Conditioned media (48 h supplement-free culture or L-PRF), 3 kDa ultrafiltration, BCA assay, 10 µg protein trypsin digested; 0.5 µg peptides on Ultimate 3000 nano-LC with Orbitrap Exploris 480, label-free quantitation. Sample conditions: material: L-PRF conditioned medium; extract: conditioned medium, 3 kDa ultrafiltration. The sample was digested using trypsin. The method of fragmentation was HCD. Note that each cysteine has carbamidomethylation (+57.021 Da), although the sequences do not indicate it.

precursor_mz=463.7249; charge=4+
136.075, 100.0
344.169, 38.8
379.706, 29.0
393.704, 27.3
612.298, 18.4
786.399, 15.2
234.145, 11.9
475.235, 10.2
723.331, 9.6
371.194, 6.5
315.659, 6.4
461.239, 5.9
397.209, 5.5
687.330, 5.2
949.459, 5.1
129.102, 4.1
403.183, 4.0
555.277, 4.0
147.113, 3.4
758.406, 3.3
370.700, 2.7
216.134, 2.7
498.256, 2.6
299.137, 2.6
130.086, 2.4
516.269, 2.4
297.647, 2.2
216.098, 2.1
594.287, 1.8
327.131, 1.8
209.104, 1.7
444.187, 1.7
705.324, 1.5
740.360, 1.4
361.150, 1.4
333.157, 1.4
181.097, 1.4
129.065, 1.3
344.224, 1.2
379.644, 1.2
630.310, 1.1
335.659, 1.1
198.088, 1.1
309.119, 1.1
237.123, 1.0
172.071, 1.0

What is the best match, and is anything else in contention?
HAGHLNGVYYQGGTYSK - very high, 99%

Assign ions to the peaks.
129.065  int(AG)
129.102  y1-H2O+
130.086  y1-NH3+
136.075  imm(Y)
147.113  y1+
172.071  int(NG)
198.088  int(GGT-H2O)
209.104  b2+
216.098  int(GGT)
216.134  y2-H2O+
234.145  y2+
297.647  y6-H2O++
299.137  int(YY-CO)
315.659  b6++
327.131  int(YY)
335.659  b7-NH3++
344.169  b7++
393.704  b8++
397.209  y3+
403.183  b4+
475.235  b9++
498.256  y4+
516.269  b5+
555.277  y5+
594.287  y6-H2O+
612.298  y6+
630.310  b6+
687.330  b7+
723.331  y7-NH3+
740.360  y7+
758.406  a8+
786.399  b8+
949.459  b9+

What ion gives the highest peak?
For m/z 136.075, the assignment is imm(Y): the immonium ion of tyrosine.

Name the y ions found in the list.
y1, y2, y3, y4, y5, y6 and y7.

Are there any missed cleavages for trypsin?
No.

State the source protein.
Fibrinogen gamma chain (FGG, P02679), residues 366 to 382.